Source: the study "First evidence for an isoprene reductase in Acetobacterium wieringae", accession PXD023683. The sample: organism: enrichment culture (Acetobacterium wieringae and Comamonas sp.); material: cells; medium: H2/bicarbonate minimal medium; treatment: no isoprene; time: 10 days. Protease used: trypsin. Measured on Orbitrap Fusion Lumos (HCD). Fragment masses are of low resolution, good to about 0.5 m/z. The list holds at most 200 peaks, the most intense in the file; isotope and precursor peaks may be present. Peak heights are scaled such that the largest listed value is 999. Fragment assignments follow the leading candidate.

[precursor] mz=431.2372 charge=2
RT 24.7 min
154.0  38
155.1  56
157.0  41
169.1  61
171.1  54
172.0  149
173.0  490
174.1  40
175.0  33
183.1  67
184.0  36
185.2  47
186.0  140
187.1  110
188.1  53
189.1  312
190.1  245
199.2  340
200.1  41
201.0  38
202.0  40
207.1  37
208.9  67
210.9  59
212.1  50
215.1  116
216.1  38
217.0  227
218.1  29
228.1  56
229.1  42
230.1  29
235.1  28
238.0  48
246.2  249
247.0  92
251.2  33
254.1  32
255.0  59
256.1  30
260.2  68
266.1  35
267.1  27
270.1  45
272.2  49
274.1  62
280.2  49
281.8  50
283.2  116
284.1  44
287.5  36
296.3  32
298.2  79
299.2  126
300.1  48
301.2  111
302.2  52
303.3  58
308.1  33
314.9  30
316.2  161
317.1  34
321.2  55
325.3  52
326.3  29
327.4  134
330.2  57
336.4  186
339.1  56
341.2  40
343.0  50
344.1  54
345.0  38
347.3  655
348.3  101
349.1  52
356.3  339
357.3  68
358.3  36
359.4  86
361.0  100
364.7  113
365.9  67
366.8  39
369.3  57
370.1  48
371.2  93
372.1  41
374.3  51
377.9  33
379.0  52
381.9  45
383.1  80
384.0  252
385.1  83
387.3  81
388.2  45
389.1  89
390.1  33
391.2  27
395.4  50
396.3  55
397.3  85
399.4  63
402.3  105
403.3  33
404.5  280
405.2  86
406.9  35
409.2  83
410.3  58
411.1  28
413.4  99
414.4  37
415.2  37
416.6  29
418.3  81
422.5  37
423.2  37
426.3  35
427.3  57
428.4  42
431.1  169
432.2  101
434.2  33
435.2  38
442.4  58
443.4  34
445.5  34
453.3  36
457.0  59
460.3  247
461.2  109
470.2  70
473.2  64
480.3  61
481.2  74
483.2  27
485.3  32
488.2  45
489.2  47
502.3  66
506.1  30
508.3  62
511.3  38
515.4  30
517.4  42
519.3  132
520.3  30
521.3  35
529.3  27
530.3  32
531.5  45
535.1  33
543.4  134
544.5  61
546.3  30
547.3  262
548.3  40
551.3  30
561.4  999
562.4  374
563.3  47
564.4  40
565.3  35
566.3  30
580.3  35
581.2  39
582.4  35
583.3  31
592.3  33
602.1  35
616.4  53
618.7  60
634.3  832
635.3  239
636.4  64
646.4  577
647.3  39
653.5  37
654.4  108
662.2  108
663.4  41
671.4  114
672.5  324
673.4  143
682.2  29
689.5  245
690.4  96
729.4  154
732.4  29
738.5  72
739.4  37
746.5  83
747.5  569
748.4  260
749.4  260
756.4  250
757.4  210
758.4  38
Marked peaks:
246.2,y2
347.3,y3
460.3,y4
561.4,y5
689.5,y6
746.5,y7
173.0,b2
301.2,b3
402.3,b4
671.4,y6-H2O
729.4,y7-NH3
155.1,b2-H2O
283.2,b3-H2O
403.3,b4 iso1
562.4,y5 iso1
690.4,y6 iso1
Candidate sequences:
1. DGQTLTVK, probability 0.99
Modified residues: none
Molecular formula: C36H64N10O14
Calculated monoisotopic mass: 860.4603 Da
Precursor mass error: -0.6 ppm
Explained intensity: 21%
Residues whose order the peaks leave open: V7-K8